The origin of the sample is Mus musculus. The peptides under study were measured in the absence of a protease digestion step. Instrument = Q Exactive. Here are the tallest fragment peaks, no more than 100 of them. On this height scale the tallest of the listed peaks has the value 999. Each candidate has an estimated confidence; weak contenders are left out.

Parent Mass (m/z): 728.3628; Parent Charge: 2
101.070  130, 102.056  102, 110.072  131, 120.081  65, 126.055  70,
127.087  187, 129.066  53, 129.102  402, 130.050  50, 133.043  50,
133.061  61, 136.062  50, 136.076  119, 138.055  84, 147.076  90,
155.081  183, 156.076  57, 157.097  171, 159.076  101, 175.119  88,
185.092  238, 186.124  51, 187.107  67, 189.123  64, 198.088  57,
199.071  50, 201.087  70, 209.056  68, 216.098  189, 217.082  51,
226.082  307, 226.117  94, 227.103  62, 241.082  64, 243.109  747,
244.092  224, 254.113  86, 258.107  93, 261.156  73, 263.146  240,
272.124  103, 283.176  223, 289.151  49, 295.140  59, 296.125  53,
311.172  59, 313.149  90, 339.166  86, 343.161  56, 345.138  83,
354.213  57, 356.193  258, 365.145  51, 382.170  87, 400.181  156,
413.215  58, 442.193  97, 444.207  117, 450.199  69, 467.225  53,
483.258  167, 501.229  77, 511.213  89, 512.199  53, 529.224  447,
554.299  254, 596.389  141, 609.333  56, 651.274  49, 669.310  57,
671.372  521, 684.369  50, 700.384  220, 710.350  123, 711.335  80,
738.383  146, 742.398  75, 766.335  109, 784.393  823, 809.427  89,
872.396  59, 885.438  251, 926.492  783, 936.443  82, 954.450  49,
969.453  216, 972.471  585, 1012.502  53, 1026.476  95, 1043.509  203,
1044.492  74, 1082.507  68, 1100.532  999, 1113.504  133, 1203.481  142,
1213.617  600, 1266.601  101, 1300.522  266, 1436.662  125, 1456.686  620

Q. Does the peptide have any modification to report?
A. None to report.

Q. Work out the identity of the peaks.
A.
ion	m/z
y4+	444.207
y7+ +PSR	784.393
y8+ +T	885.438
y9+ +S	972.471
y10+ +A	1043.509
y11+ +G	1100.532
y12+ +L	1213.617
b2+ +NQ	243.109
b3+ +L	356.193
b4+ +G	413.215
y1-H2O+	130.050
y2-H2O+	201.087
y10-NH3+	1026.476
b2-NH3+	226.082
b3-NH3+	339.166
b5-NH3+	467.225
internal GAS-H2O	198.088
internal GAS	216.098
imm(Q)	101.070
imm(E)	102.056

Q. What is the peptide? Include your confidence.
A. NQLGASTPSRPQAE
Estimated confidence: confident
Lower-ranked matches: n/a

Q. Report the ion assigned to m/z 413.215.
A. That peak, m/z 413.215, is b4+: the first 4 residues (NQLG), charge 1+.

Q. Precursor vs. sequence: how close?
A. Against the calculated m/z of 728.3630, the error is -0.2 ppm.

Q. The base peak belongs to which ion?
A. The peak at m/z 1100.532 is assigned to y11+, which represents the last 11 residues (GASTPSRPQAE), charge 1+.